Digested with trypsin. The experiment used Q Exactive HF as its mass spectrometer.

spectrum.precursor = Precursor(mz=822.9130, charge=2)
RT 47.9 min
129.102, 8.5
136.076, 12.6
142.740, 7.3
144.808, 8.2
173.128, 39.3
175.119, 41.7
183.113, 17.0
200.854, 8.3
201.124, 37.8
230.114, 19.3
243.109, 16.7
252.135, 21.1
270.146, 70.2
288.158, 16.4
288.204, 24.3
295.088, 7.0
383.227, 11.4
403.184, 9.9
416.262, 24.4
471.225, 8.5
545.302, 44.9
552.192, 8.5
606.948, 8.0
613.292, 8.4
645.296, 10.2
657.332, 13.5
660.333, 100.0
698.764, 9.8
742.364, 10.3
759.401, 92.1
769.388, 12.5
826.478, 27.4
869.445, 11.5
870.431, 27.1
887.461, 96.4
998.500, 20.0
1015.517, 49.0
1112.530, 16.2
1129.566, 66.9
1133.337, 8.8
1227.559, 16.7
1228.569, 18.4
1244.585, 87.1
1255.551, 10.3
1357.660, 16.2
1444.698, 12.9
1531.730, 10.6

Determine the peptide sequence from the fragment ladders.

The neutral mass of the precursor (m/z 822.9130, 2+) is 1643.811 Da.

Start at 19.018 (water plus a proton) and follow the y series from the C-terminus:
y1 175.119: +156.101 = R
y2 288.204: +113.085 = L/I
y3 416.262: +128.058 = Q
y4 545.302: +129.040 = E
y5 660.333: +115.031 = D
y6 759.401: +99.068 = V
y7 887.461: +128.060 = Q
y8 1015.517: +128.056 = Q
y9 1129.566: +114.049 = N
y10 1244.585: +115.019 = D
y11 1357.660: +113.075 = L/I
y12 1444.698: +87.038 = S
y13 1531.730: +87.032 = S
Delta (MH+ - last y): 113.09 = L/I

Starting from a proton (1.007), the b series reads from the N-terminus:
b2 201.124: +200.117 = a gap consistent with L/I + S, or T + V
b3 288.158: +87.034 = S

It matches LSSLDNQQVDEQLR, which is 1643.811 Da by calculation. Telling L from I takes more than these masses.

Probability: 99%
Annotated peaks: 175.119 y1; 288.204 y2; 416.262 y3; 545.302 y4; 660.333 y5; 759.401 y6; 887.461 y7; 1015.517 y8; 1129.566 y9; 1244.585 y10; 1357.660 y11; 1444.698 y12; 1531.730 y13; 201.124 b2; 288.158 b3; 742.364 y6-NH3; 869.445 y7-H2O; 870.431 y7-NH3; 998.500 y8-NH3; 1112.530 y9-NH3; 1227.559 y10-NH3; 183.113 b2-H2O; 270.146 b3-H2O; 383.227 b4-H2O; 613.292 b6-NH3; 173.128 a2; 243.109 internal-NQ; 403.184 internal-SSLD; 1228.569 y10-NH3 isotope